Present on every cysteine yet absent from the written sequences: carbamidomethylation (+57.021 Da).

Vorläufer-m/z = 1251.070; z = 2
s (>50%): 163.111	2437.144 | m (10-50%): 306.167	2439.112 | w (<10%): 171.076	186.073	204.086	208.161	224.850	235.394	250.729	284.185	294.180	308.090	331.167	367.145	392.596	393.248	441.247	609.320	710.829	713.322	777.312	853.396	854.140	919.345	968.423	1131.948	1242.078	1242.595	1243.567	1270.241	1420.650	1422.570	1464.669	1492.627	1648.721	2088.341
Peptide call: SSRPSM(+15.99)DSEGGSLLLDEDSEVFK
P(correct): 0.90
Modified residues: oxidation on M6; Explained intensity: 16%; Protein: PDZ and LIM domain protein 2 (PDLIM2, Q96JY6); Residues: 202-224; Neutral mass: 2500.125 Da
What each peak is:
294.180,y(2)
331.167,b(3)
393.248,y(3)
609.320,y(5)
710.829,b(14)^2
713.322,b(7)-CH4SO
777.312,b(7)
853.396,y(7)
968.423,y(8)
1242.078,p-H2O^2
1420.650,b(14)
1648.721,b(16)

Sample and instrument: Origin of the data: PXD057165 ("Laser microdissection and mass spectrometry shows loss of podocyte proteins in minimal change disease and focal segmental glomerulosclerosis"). The sample analysed here came from Homo sapiens. Conditions of this sample: material: kidney glomeruli (laser-microdissected, FFPE biopsy); clinical group: primary focal segmental glomerulosclerosis. The protease used was trypsin. What were the spectra measured on? Q Exactive.